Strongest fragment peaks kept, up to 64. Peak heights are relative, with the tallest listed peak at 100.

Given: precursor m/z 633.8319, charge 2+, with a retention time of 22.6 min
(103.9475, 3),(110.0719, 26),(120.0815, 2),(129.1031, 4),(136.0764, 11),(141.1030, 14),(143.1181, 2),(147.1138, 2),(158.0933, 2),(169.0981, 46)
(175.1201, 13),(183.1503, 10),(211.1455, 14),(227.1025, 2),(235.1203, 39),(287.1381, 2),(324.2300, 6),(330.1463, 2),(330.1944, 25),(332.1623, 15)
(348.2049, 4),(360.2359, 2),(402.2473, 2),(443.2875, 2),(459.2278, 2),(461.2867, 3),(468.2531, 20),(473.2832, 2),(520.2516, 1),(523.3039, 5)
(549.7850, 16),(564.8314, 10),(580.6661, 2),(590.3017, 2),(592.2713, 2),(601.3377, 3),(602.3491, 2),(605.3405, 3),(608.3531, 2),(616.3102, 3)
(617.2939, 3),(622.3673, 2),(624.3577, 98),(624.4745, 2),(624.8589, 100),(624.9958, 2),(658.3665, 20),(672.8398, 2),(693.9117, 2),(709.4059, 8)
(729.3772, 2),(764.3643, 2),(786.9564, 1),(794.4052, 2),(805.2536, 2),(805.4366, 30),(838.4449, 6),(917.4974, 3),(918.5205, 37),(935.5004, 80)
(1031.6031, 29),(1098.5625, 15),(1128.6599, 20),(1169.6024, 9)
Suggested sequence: PAYPESVYGKR
How sure: confident, 99%
Modified residues: none; Molecular formula: C58H87N15O17; Monoisotopic mass: 1265.6404 Da; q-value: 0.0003; Neutral mass: 1265.649 Da; Specificity: one end was not made by the enzyme; Stretches of unproven order: G9-K10
Peak identities: immonium Y at 136.0764; a2 at 141.1030; y1-NH3 at 158.0933; b2 at 169.0981; y1 at 175.1201; b3 at 332.1623; y3 at 360.2359; y8^2 at 468.2531; y4 at 523.3039; y9^2 at 549.7850; y5-NH3 at 605.3405; y5 at 622.3673; y6 at 709.4059; y7 at 838.4449; y8-H2O at 917.4974; y8 at 935.5004; y9 at 1098.5625; y10 at 1169.6024

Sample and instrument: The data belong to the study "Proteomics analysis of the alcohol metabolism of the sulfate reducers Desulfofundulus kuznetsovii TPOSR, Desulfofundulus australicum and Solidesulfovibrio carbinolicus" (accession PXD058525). Digestion protease: trypsin. Fragment spectra were generated by HCD and measured on Orbitrap Exploris 480.